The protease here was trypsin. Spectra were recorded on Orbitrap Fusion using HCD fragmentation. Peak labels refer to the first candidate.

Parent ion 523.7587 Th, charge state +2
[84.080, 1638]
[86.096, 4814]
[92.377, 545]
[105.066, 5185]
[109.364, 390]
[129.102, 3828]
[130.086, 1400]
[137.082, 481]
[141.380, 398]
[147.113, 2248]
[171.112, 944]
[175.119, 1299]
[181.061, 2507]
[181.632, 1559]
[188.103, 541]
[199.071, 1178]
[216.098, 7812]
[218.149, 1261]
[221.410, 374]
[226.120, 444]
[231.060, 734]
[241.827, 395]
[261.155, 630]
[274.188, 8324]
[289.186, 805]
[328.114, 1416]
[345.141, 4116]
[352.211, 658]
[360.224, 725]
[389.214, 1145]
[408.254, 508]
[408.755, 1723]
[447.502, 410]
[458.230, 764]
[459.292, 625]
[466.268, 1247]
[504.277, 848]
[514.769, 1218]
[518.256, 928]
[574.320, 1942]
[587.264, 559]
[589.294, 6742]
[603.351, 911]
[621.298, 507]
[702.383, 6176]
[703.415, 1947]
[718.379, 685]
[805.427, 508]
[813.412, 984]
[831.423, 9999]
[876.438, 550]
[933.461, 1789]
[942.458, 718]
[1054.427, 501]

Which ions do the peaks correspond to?
175.12: y1 +R | 274.19: y2 +V | 389.21: y3 +D | 518.26: y4 +E | 589.29: y5 +A | 702.38: y6 +I | 831.42: y7 +E | 216.10: b2 +SQ | 345.14: b3 +E | 813.41: y7-H2O | 942.46: y8-NH3 | 199.07: b2-NH3 | 328.11: b3-NH3 | 188.10: a2 | 86.10: L/I immonium

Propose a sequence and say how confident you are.
1) SQEIAEDVR (confident)
Looks chimeric with: DDLKDVAAAK (2+, m/z 523.28): 147.11: y1 | 218.15: y2 | 231.06: b2 | 289.19: y3 | 360.22: y4 | 459.29: y5 | 574.32: y6 | 587.26: b5